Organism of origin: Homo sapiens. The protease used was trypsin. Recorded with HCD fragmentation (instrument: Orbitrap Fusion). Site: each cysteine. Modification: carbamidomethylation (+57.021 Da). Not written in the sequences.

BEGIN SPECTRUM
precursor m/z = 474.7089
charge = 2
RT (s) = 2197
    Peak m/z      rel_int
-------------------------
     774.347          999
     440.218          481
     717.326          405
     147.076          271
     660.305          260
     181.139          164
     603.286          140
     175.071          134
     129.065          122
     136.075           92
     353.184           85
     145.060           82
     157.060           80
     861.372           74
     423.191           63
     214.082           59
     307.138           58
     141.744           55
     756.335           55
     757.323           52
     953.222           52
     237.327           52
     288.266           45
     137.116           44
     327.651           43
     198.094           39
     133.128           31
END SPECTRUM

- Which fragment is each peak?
  181.139 (y1 +R[Label:13C(6)]); 353.184 (y3 +GD); 440.218 (y4 +S); 603.286 (y5 +Y); 660.305 (y6 +G); 717.326 (y7 +G); 774.347 (y8 +G); 861.372 (y9 +S); 175.071 (b2 +SS); 423.191 (y4-NH3); 756.335 (y8-H2O); 757.323 (y8-NH3); 157.060 (b2-H2O); 214.082 (b3-H2O); 147.076 (a2); 145.060 (int(SG)); 136.075 (imm. Y)

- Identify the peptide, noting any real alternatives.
  1. SSGGGYSGDR[Label:13C(6)], 99%

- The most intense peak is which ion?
  m/z 774.347 represents y8, namely the last 8 residues (GGGYSGDR), charge 1+.

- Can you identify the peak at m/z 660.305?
  Ion y6 is the peak at m/z 660.305: the last 6 residues (GYSGDR), charge 1+.